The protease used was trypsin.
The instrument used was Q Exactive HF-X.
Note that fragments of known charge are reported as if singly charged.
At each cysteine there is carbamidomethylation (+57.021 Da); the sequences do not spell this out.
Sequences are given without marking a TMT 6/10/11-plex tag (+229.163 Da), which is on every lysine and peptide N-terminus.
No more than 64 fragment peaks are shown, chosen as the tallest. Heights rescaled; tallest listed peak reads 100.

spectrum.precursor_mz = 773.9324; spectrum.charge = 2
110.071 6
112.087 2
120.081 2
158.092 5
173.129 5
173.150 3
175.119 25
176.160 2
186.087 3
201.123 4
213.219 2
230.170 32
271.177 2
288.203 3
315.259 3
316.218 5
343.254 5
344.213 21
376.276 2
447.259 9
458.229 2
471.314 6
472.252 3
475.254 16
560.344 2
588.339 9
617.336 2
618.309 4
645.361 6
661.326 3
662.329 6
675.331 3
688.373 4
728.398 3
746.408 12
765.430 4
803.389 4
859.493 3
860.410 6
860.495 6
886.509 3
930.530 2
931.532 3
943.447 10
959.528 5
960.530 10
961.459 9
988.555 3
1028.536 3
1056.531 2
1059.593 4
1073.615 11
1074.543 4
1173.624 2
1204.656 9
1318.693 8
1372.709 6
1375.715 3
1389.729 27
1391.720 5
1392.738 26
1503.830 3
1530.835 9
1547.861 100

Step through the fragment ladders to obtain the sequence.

For the precursor at m/z 773.9324 in charge state 2+, the neutral mass is 1545.850 Da.

We read the y series from the C-terminus, starting from water plus a proton (19.018):
y1 175.119: +156.101 = R
y2 288.203: +113.084 = L/I
y? 617.336: +329.133 = an unread stretch
y? 688.373: +71.037 = A
y? 959.528: +271.155 = an unread stretch
What remains between the final y ion and the whole peptide (MH+)? 587.33 = an unread stretch

b ions: N-terminus first, starting mass one proton (1.007):
b1 344.213: +343.206 = N with the terminal +229.16
b2 475.254: +131.041 = M
b3 588.339: +113.085 = L/I
b4 645.361: +57.022 = G
b5 746.408: +101.047 = T
b6 859.493: +113.085 = L/I
b7 930.530: +71.037 = A

Putting the steps together: NMLGTLA[gap 329.133]LR. This is not a full sequence. Read L as L or I.

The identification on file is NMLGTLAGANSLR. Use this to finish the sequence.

Gap 329.133 -> GANS (329.134)
Whole peptide: calculated 1545.850 Da, measured 1545.850.

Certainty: confident
Labelled peaks: intact tag at 230.170, y1 at 175.119, b1 at 344.213, b2 at 475.254, b5 at 746.408, a2 at 447.259, b3 at 588.339, b4 at 645.361, a1 at 316.218, y10 at 959.528, y1-NH3 at 158.092, y7 at 688.373, b5-H2O at 728.398, y4-NH3 at 472.252, b6 at 859.493, y2 at 288.203, b2-NH3 at 458.229, a3 at 560.344, immonium R-NH3 at 112.087, y2-NH3 at 271.177, b7 at 930.530, y6 at 617.336